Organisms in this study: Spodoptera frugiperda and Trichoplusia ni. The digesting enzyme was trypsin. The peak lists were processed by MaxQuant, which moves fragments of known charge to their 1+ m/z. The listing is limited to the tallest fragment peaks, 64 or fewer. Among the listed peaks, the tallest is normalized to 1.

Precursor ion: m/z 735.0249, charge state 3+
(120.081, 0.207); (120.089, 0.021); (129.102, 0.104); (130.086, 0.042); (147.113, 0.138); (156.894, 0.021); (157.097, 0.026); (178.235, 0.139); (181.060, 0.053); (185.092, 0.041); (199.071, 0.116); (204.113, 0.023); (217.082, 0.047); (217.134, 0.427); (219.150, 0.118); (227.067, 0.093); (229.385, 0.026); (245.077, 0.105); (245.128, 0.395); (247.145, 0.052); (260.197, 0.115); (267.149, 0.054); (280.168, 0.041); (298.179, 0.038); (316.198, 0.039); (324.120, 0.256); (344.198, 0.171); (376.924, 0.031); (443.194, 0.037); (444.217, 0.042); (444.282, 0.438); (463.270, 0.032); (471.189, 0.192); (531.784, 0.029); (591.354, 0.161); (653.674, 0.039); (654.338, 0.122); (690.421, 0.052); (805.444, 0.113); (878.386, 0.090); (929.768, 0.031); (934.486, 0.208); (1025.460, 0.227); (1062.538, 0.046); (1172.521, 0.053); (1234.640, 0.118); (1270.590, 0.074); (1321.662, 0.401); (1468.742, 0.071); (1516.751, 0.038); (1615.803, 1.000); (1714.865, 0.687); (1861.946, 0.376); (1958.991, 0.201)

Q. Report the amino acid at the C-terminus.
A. Lysine (K).

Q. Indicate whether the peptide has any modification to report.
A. No reportable modification.

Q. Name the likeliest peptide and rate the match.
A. EDPFVFFSGDKEDVFPSIK (confidence 99%)

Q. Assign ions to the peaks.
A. 147.113 = y1; 260.197 = y2; 444.282 = y4; 591.354 = y5; 690.421 = y6; 805.444 = y7; 934.486 = y8; 1234.640 = y11; 1321.662 = y12; 1468.742 = y13; 1615.803 = y14; 1714.865 = y15; 1861.946 = y16; 1958.991 = y17; 653.674 = y17^3; 245.077 = b2; 129.102 = y1-18; 130.086 = y1-17; 227.067 = b2-18; 324.120 = b3-18; 471.189 = b4-18; 217.082 = a2; 157.097 = int(PS-28); 185.092 = int(PS); 217.134 = int(PF-28); 219.150 = int(FV-28); 245.128 = int(PF); 247.145 = int(FV); 280.168 = int(PSI-18); 298.179 = int(PSI); 344.198 = int(PFV); 120.081 = imm(F)